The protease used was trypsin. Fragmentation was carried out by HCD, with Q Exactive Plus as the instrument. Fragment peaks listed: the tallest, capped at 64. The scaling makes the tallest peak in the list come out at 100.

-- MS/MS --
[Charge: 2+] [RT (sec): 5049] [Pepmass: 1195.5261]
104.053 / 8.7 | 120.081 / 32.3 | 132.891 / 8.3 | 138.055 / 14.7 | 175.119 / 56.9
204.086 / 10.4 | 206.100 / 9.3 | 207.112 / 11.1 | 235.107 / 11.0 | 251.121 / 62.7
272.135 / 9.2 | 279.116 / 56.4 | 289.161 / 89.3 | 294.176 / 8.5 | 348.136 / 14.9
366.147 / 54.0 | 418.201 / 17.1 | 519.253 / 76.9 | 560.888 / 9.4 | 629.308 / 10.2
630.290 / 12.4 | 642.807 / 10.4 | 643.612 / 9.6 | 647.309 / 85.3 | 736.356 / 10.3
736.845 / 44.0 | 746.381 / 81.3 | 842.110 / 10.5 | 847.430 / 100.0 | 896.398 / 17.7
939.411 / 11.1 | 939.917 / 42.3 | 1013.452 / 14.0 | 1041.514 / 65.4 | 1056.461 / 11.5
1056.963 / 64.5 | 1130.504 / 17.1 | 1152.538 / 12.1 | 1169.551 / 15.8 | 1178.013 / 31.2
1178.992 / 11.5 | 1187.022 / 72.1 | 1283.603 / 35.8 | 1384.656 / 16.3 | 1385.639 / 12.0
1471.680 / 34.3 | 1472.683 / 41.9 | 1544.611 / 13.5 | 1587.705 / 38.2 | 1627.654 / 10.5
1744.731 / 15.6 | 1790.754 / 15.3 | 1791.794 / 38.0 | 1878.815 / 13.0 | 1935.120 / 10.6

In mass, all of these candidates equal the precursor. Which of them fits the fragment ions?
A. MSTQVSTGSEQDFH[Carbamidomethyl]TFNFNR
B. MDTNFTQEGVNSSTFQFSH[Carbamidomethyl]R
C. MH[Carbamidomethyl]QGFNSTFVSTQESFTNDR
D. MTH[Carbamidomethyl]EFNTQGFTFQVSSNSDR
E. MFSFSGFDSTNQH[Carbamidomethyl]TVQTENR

Candidate E.

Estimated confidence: high
Fragment ions: [(104.053, "imm. M"), (120.081, "imm. F"), (175.119, "y1"), (207.112, "internal FS-CO"), (235.107, "internal FS"), (251.121, "a2"), (272.135, "y2-NH3"), (279.116, "b2"), (289.161, "y2"), (348.136, "b3-H2O"), (366.147, "b3"), (418.201, "y3"), (519.253, "y4"), (629.308, "y5-H2O"), (630.290, "y5-NH3"), (647.309, "y5"), (736.356, "y12 2+"), (746.381, "y6"), (847.430, "y7"), (939.411, "y16 2+"), (1041.514, "y8"), (1056.461, "y18 2+"), (1152.538, "y9-NH3"), (1169.551, "y9"), (1187.022, "p-NH3 2+"), (1283.603, "y10"), (1384.656, "y11"), (1471.680, "y12"), (1472.683, "y12 isotope"), (1627.654, "b14-NH3")]